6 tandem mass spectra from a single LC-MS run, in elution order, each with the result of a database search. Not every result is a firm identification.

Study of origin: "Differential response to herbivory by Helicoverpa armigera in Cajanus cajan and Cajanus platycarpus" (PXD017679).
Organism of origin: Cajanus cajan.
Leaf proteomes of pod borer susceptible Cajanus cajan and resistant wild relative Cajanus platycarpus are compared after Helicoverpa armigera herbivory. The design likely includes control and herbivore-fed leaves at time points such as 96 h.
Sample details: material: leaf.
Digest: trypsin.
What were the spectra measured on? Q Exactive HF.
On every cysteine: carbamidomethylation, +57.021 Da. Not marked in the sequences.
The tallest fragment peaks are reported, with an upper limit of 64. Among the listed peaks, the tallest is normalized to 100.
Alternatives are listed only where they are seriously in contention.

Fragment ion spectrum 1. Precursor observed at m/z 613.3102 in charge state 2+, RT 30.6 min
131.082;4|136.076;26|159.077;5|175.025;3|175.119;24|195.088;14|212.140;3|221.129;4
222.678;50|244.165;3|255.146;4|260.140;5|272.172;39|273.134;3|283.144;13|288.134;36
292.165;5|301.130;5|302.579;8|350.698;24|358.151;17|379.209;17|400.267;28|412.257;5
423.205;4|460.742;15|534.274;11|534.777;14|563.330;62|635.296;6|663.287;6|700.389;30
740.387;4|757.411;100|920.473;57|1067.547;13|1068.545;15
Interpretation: GTFYGHYKPR
Confidence: 75%
Runners-up: anything else (confidence 25%)
Observed mass: 1224.606 Da
Fragment ions: a2 (131.082), immonium Y (136.076), b2 (159.077), y1 (175.119), int(GH) (195.088), y2-NH3 (255.146), y2 (272.172), int(HY-CO) (273.134), b3-H2O (288.134), int(YK) (292.165), int(HY) (301.130), y5^2 (350.698), int(YGH) (358.151), y6^2 (379.209), y3 (400.267), y7^2 (460.742), y8^2 (534.274), y8^2 13C (534.777), y4 (563.330), a6 (635.296), b6 (663.287), y5 (700.389), y6-NH3 (740.387), y6 (757.411), y7 (920.473), y8 (1067.547), y8 13C (1068.545)

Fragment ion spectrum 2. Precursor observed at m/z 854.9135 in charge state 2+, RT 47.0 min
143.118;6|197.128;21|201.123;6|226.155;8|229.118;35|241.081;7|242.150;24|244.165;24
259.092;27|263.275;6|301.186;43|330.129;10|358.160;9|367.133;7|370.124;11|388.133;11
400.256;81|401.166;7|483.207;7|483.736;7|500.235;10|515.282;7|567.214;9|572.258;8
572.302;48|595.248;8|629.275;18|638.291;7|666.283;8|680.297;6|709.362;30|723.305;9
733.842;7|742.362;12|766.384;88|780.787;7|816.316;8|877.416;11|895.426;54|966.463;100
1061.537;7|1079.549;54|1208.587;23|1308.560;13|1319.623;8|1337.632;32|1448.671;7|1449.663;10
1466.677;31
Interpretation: AAVEEELAEGHGDVGPK isolated at M+1
Confidence: 99%
Explained intensity: 87%; Source protein: Malic enzyme (KK1_021310, A0A151UCK1); Observed mass: 1707.812 Da (M+1 peak); Order not shown by the fragments: A1-V3, P16-K17
Fragment ions: int(VE-CO) (201.123), y2-H2O (226.155), int(VE) (229.118), int(EE-H2O) (241.081), b3 (242.150), y2 (244.165), int(EE) (259.092), y3 (301.186), int(VEE) (358.160), int(GHGD) (367.133), int(EEE-H2O) (370.124), int(EEE) (388.133), y4 (400.256), y10^2 (483.736), b5 (500.235), y5 (515.282), y6 (572.302), b6 (629.275), y7 (709.362), y14^2 (733.842), b7 (742.362), y8 (766.384), y9-H2O (877.416), y9 (895.426), y10 (966.463), y11-H2O (1061.537), y11 (1079.549), y12 (1208.587), b13 (1308.560), y13-H2O (1319.623), y13 (1337.632), y14-H2O (1448.671), y14-H2O 13C (1449.663), y14 (1466.677)

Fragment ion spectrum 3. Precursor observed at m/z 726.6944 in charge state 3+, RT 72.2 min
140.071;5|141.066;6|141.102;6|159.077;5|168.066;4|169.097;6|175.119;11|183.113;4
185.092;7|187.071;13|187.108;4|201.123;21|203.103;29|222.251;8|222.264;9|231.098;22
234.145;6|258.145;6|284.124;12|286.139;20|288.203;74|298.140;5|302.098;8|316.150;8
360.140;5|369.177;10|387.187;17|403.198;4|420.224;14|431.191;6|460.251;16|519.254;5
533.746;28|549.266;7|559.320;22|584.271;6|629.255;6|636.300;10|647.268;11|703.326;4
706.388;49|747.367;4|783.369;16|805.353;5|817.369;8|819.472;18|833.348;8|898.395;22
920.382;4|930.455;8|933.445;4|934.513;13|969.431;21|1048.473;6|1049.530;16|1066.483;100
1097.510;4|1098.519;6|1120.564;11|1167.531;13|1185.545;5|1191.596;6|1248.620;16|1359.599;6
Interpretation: unassigned
Observed mass: 2177.061 Da

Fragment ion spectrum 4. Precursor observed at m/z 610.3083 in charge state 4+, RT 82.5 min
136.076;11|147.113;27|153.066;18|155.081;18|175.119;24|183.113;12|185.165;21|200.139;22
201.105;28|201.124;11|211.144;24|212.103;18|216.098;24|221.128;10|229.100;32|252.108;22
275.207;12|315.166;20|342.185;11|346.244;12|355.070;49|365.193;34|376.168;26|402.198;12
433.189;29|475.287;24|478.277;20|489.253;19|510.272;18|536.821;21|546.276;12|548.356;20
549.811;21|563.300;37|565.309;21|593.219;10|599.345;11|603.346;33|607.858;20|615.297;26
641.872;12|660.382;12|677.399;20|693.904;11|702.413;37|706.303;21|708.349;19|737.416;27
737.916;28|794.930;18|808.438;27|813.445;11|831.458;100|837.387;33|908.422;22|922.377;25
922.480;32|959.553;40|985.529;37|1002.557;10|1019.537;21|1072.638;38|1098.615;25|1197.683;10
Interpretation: no reliable match
Observed mass: 2437.204 Da

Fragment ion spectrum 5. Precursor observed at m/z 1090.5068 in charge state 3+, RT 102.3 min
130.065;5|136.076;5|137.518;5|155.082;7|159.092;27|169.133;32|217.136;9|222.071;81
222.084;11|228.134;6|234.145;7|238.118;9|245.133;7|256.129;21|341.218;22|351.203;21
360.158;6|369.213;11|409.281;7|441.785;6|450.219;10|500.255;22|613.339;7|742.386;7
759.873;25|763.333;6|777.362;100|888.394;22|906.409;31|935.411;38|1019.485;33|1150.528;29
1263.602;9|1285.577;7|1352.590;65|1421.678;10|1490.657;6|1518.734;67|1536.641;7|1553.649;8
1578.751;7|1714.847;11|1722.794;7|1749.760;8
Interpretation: LMDYGFHAPTM[Oxidation]SWPVPGTLMIEPTESESK isolated at M+2
Confidence: 85%
Runners-up: anything else (confidence 15%)
Explained intensity: 66%; Source protein: Glycine cleavage system P protein (KK1_004834, A0A151TYW0); Observed mass: 3268.499 Da (M+2 peak); Order not shown by the fragments: L1-M2, Y4-A8, P9-W13, P14-V15, G17-T18, P23-E25, S26-E27, S28-K29
Fragment ions: immonium Y (136.076), int(PG) (155.082), immonium W (159.092), a2 (217.136), y2 (234.145), int(PGT-H2O) (238.118), b2 (245.133), int(PGT) (256.129), int(PVPG) (351.203), b3 (360.158), int(PGTL) (369.213), y4 (450.219), int(PGTLM) (500.255), int(PGTLMI) (613.339), y14^2 (759.873), y7 (777.362), y8-H2O (888.394), y8 (906.409), b8 (935.411), y9 (1019.485), y10 (1150.528), y11 (1263.602), y13 (1421.678), y14 (1518.734), b13 (1553.649), y16 (1714.847), b15 (1749.760)

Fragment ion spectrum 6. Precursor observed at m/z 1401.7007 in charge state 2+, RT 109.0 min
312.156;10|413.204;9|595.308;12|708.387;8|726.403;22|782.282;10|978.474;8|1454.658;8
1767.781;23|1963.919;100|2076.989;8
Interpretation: LPDVTSLIPVPTN[Deamidated]NTSSSPGFSFGNPR
Confidence: 55%
Runners-up: anything else (confidence 45%)
Observed mass: 2801.387 Da
Fragment ions: int(PDV) (312.156), int(PDVT) (413.204), b6-H2O (595.308), b7-H2O (708.387), b7 (726.403), y9 (978.474), y14 (1454.658), y17 (1767.781), y19 (1963.919), y20 (2076.989)